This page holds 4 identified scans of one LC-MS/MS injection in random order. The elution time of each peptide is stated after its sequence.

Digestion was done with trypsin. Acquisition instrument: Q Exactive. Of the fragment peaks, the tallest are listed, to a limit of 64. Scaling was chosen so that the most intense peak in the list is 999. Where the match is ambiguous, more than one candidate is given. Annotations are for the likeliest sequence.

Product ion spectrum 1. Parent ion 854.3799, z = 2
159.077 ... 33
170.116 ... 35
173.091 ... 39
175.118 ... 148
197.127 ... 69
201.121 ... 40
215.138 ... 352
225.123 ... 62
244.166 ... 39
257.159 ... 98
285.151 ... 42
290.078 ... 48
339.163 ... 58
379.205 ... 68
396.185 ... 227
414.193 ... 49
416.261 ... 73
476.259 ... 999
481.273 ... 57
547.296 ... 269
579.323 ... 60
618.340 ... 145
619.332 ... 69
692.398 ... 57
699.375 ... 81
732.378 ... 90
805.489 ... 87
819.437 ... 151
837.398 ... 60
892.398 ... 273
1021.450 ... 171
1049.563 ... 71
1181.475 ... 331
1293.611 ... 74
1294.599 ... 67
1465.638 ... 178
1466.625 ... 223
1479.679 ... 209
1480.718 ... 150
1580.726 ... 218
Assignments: 175.118: y1, 215.138: a2, 225.123: b2-H2O, 290.078: int. C(cam)E, 339.163: b4-H2O, 379.205: y3, 396.185: b5-H2O, 414.193: b5, 476.259: y4, 547.296: y5, 618.340: y6, 732.378: y7, 892.398: y8, 1021.450: y9, 1181.475: y10, 1465.638: y14
Peptide: EIGGGIC(cam)EC(cam)NAAPGFR, 0.99
RT: 65.7 min

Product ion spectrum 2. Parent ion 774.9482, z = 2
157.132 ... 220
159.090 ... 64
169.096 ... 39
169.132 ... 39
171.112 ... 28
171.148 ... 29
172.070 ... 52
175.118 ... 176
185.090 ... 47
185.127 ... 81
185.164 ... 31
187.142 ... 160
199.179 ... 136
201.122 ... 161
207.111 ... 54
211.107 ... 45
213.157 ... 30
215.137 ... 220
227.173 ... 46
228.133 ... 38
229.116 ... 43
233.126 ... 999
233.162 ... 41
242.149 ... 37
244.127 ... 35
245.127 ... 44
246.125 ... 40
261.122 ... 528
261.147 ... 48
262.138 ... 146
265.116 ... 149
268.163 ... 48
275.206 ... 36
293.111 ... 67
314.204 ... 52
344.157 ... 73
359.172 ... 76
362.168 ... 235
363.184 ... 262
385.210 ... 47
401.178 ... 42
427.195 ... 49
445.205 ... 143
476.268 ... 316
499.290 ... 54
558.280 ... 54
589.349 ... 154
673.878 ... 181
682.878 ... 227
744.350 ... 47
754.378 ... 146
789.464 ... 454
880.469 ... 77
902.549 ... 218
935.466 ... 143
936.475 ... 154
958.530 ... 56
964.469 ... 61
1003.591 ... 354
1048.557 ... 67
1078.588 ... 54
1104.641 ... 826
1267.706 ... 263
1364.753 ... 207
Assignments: 157.132: a2, 169.096: int. AP, 185.127: b2, 187.142: int. TI-CO, 199.179: int. LI-CO, 201.122: int. IS, 215.137: int. TI, 227.173: int. LI, 233.126: int. PY-CO, 244.127: y2-H2O, 261.122: int. PY, 262.138: y2, 265.116: int. YT, 314.204: int. ISL, 344.157: int. PYT-H2O, 362.168: int. PYT, 363.184: y3, 476.268: y4, 589.349: y5, 673.878: y12-H2O++, 682.878: y12++, 789.464: y7, 902.549: y8, 1003.591: y9, 1104.641: y10, 1267.706: y11, 1364.753: y12
Peptide: LAPYTTISLILTDK, 0.99
RT: 121.1 min

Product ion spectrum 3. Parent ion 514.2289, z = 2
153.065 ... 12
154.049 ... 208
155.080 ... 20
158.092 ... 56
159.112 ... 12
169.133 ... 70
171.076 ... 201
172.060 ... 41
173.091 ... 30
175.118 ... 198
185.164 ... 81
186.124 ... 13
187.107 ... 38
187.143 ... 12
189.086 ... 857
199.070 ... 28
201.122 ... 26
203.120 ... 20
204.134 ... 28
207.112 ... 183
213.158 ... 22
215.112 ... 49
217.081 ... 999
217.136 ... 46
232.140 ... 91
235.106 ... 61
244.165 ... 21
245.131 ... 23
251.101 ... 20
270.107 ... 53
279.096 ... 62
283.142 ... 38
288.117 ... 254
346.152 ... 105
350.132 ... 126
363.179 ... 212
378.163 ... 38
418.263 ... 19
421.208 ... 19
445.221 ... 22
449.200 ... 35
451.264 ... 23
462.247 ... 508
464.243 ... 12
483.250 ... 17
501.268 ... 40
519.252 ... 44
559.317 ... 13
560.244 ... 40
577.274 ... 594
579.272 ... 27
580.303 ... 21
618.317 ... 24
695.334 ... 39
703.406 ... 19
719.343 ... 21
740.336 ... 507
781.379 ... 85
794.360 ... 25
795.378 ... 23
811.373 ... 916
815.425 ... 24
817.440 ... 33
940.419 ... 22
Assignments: 158.092: y1-NH3, 175.118: y1, 189.086: a2, 199.070: b2-H2O, 207.112: int. AY-CO, 215.112: y2-NH3, 217.081: b2, 232.140: y2, 235.106: int. AY, 251.101: int. YD-CO, 270.107: b3-H2O, 279.096: int. YD, 288.117: b3, 346.152: y3-NH3, 350.132: int. AYD, 363.179: y3, 378.163: int. YDV, 445.221: y4-NH3, 449.200: int. AYDV, 462.247: y4, 560.244: y5-NH3, 577.274: y5, 740.336: y6, 811.373: y7, 940.419: y8
Peptide: SEAYDVMGR, 0.99
RT: 48.8 min

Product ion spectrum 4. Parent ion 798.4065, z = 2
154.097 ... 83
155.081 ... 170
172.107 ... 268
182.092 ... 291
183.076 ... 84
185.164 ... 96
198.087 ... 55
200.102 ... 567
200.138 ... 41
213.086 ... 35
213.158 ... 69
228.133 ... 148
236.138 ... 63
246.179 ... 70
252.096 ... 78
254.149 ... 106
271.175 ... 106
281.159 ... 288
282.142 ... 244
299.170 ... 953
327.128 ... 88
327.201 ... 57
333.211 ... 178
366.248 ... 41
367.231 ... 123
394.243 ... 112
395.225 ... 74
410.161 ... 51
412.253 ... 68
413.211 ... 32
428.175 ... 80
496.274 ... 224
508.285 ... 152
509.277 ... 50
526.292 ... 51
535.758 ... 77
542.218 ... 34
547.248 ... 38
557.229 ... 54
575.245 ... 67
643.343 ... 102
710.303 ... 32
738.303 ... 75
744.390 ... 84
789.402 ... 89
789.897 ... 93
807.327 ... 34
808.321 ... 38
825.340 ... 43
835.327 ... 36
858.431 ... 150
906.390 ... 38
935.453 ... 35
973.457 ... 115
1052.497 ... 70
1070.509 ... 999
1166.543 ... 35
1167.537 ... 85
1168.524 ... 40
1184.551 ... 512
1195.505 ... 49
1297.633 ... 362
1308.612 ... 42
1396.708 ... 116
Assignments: 172.107: a2, 182.092: b2-H2O, 183.076: b2-NH3, 185.164: int. VI-CO, 200.102: b2, 200.138: int. IN-CO, 213.086: int. PD, 213.158: int. VI, 228.133: int. IN, 246.179: y2, 271.175: a3, 281.159: b3-H2O, 282.142: b3-NH3, 299.170: b3, 327.128: int. NPD, 327.201: int. VIN, 333.211: y3, 394.243: b4-H2O, 395.225: b4-NH3, 412.253: b4, 428.175: int. PDNT, 496.274: y4, 508.285: b5-H2O, 526.292: b5, 535.758: y9++, 575.245: int. PDNTF, 643.343: y5, 738.303: int. PDNTFY, 744.390: y6, 789.402: p-H2O++, 789.897: p-NH3++, 858.431: y7, 935.453: b9-H2O, 973.457: y8, 1052.497: y9-H2O, 1070.509: y9, 1166.543: y10-H2O, 1184.551: y10, 1297.633: y11, 1396.708: y12
Peptide: QAVINPDNTFYSVK, 0.99
RT: 75.8 min